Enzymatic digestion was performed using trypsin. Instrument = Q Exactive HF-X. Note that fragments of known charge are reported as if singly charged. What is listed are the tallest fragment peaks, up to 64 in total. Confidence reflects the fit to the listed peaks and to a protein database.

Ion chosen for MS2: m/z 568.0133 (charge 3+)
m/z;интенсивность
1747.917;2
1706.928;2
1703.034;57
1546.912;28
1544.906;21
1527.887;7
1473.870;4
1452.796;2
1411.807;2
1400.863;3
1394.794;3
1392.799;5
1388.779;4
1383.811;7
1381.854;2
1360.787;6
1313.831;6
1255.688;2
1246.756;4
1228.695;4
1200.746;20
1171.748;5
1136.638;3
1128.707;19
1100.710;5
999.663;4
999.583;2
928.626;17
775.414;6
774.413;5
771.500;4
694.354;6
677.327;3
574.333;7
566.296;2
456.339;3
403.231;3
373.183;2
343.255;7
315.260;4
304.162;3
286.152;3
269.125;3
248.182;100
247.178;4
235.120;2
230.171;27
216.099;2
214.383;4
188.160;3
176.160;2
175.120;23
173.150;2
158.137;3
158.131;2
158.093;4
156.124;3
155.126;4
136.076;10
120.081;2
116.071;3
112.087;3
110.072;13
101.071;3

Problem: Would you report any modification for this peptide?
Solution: The answer is yes: a TMT 6/10/11-plex tag on the N-terminus and a TMT 6/10/11-plex tag on K3.

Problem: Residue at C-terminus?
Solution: Arginine, written R.

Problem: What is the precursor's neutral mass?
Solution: Applying (m/z − 1.00728) × 3 yields 1701.018 Da.

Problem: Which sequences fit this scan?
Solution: (+229.16)-LLK(+229.16)DAEALSQR [confident]

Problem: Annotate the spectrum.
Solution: [(101.071, "Q immonium"), (112.087, "R-NH3 immonium"), (158.093, "y1-NH3"), (175.120, "y1"), (230.171, "intact tag"), (286.152, "y2-NH3"), (315.260, "a1"), (343.255, "b1"), (373.183, "y3-NH3"), (456.339, "b2"), (574.333, "y5"), (774.413, "y7"), (928.626, "b4"), (999.663, "b5"), (1100.710, "a6"), (1128.707, "b6"), (1228.695, "y9-H2O"), (1381.854, "b9-H2O")]